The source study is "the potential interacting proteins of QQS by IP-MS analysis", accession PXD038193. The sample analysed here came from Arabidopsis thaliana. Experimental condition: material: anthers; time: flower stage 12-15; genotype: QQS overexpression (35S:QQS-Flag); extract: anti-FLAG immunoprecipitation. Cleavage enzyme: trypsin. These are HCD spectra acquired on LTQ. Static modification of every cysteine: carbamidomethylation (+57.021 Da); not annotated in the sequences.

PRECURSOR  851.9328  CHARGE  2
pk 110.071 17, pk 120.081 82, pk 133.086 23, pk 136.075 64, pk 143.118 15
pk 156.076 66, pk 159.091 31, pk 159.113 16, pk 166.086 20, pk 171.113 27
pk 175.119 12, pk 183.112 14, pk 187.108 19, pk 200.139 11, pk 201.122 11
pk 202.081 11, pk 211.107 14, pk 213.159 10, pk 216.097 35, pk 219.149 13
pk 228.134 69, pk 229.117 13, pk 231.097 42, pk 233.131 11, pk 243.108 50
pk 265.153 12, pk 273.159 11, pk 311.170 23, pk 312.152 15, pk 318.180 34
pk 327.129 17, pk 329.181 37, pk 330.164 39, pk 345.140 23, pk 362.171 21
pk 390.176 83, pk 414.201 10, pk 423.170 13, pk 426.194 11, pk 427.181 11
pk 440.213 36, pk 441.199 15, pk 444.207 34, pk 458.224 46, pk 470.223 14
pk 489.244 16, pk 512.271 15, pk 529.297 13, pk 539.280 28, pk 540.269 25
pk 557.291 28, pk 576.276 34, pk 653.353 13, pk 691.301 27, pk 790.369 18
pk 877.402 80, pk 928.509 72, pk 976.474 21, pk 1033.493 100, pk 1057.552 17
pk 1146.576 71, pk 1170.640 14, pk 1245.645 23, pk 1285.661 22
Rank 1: LNTEVLGVSVDSVFSH (prob. 99%)
PTMs: none
Error: -3.7 ppm
Share of listed intensity explained: 74%
Bond coverage: 14 of 15
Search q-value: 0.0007
Measured neutral mass: 1701.851 Da
What each peak is: 110.071 -> H immonium | 120.081 -> F immonium | 143.118 -> LG-CO internal | 156.076 -> y1 | 159.113 -> VS-CO internal | 171.113 -> LG internal | 187.108 -> VS internal | 200.139 -> a2 | 201.122 -> EV-CO internal | 211.107 -> b2-NH3 | 213.159 -> VL internal | 216.097 -> NT internal | 228.134 -> b2 | 229.117 -> EV internal | 231.097 -> TE internal | 243.108 -> y2 | 311.170 -> b3-H2O | 312.152 -> b3-NH3 | 327.129 -> NTE-H2O internal | 329.181 -> b3 | 330.164 -> TEV internal | 345.140 -> NTE internal | 390.176 -> y3 | 440.213 -> b4-H2O | 441.199 -> b4-NH3 | 444.207 -> NTEV internal | 458.224 -> b4 | 489.244 -> y4 | 529.297 -> a5 | 539.280 -> b5-H2O | 540.269 -> b5-NH3 | 557.291 -> b5 | 576.276 -> y5 | 653.353 -> b6-NH3 | 691.301 -> y6 | 790.369 -> y7 | 877.402 -> y8 | 976.474 -> y9 | 1033.493 -> y10 | 1146.576 -> y11 | 1245.645 -> y12